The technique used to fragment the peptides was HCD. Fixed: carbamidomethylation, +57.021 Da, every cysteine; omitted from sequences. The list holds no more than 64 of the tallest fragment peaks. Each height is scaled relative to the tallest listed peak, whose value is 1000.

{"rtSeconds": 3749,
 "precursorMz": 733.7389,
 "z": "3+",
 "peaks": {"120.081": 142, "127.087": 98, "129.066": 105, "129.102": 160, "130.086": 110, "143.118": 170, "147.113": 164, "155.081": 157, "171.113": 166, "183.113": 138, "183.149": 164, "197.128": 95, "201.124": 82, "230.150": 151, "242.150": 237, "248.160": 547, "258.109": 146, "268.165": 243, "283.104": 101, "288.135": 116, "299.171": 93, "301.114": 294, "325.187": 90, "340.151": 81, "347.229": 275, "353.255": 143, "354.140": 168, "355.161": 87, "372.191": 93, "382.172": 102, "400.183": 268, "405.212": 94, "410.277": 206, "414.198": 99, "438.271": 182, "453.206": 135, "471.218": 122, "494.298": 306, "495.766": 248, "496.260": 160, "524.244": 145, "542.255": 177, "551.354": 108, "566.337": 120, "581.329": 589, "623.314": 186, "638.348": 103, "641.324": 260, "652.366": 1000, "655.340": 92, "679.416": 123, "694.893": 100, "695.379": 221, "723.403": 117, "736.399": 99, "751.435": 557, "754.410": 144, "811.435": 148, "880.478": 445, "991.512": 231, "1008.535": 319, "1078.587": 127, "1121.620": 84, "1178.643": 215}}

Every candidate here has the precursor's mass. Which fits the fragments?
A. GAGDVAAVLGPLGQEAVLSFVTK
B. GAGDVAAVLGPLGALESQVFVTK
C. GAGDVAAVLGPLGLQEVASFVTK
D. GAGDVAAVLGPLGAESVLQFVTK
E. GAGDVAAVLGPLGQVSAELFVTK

C fits best. Tally of matched b and y ions: 18 for A, 17 for B, 22 for C, 17 for D and 17 for E.

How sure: confident, 99%
Identified fragments: 120.081 [imm(F)], 127.087 [GP-CO internal], 129.066 [b2], 129.102 [y1-H2O], 130.086 [y1-NH3], 143.118 [VA-CO internal], 147.113 [y1], 155.081 [GP internal], 171.113 [VA internal], 183.113 [VT-H2O internal], 201.124 [VT internal], 230.150 [y2-H2O], 242.150 [LQ internal], 248.160 [y2], 258.109 [QE internal], 268.165 [LGP internal], 283.104 [b4-H2O], 299.171 [GLQ internal], 301.114 [b4], 325.187 [GPLG internal], 347.229 [y3], 382.172 [b5-H2O], 400.183 [b5], 405.212 [VASF internal], 453.206 [b6-H2O], 471.218 [b6], 494.298 [y4], 495.766 [y9-H2O²⁺], 496.260 [y9-NH3²⁺], 524.244 [b7-H2O], 542.255 [b7], 581.329 [y5], 623.314 [b8-H2O], 638.348 [PLGLQE internal], 641.324 [b8], 652.366 [y6], 694.893 [y13²⁺], 723.403 [y14²⁺], 736.399 [b9-H2O], 751.435 [y7], 754.410 [b9], 811.435 [b10], 880.478 [y8], 991.512 [y9-NH3], 1008.535 [y9], 1078.587 [b13], 1121.620 [y10], 1178.643 [y11]